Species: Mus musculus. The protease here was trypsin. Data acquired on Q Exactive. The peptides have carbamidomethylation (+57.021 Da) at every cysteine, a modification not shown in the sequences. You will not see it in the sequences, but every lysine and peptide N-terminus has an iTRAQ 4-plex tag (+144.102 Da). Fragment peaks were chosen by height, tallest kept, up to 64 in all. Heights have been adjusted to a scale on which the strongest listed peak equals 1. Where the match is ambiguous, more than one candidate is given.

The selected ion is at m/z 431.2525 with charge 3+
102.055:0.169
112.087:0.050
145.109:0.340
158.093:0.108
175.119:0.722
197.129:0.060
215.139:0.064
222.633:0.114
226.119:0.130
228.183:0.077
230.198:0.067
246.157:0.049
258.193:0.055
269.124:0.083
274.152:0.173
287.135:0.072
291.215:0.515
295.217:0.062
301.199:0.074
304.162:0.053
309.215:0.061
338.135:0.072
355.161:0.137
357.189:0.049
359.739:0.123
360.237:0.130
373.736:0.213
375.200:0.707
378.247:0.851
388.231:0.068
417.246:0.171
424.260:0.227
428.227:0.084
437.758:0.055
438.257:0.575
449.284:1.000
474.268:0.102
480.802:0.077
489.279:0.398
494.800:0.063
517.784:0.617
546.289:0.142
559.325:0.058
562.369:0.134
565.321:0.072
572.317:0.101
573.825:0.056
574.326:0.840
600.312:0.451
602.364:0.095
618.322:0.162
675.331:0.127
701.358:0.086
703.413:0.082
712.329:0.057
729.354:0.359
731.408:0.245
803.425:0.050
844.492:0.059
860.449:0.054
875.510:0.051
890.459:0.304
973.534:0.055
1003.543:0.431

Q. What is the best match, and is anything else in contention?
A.
1. LSKEEIER, probability 99%

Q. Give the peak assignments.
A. 102.06 = imm E | 112.09 = imm R-NH3 | 145.11 = tag ion | 158.09 = y1-NH3 | 175.12 = y1 | 230.20 = a1 | 258.19 = b1 | 287.14 = y2-NH3 | 304.16 = y2 | 309.22 = b3^2 | 373.74 = b4^2 | 417.25 = y3 | 438.26 = b5^2 | 474.27 = y6^2 | 489.28 = SKE internal | 494.80 = b6^2 | 517.78 = y7^2 | 546.29 = y4 | 559.33 = b7^2 | 618.32 = SKEE internal | 675.33 = y5 | 875.51 = b5

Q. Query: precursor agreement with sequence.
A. Theoretical m/z 431.2535; mass error -2.3 ppm.

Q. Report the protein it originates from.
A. Heat shock 70 kDa protein 1-like (Hspa1l, P16627), residues 512 to 519; the same sequence is also encoded elsewhere (other genes: 9).